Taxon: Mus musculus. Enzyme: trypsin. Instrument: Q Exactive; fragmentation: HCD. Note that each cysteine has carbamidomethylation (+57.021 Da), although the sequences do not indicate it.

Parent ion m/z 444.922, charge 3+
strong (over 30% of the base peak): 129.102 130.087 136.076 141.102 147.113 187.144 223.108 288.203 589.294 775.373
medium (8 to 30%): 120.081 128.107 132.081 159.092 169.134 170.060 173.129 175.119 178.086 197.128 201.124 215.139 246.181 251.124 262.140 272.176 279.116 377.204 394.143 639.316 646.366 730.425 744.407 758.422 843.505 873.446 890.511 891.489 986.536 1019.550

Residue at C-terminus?
K, lysine.

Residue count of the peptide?
The peptide is 11 residues long.

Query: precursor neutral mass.
A neutral mass of 1331.744 Da follows from (m/z − 1.00728) × 3.

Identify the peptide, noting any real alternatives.
VTLEYRPVIDK
Certainty: confident, 99%

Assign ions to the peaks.
147.113 (y1) | 262.140 (y2) | 890.511 (y7) | 1019.550 (y8) | 201.124 (b2) | 129.102 (y1-H2O) | 130.087 (y1-NH3) | 744.407 (b6-H2O) | 173.129 (a2) | 136.076 (imm(Y))

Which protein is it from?
Succinate dehydrogenase [ubiquinone] flavoprotein subunit, mitochondrial (Sdha, Q8K2B3), residues 637 to 647.

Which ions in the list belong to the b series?
b2.

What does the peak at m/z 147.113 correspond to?
The ion at m/z 147.113 is y1, corresponding to the last residue (K), charge 1+.

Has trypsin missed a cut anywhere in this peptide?
Zero missed sites.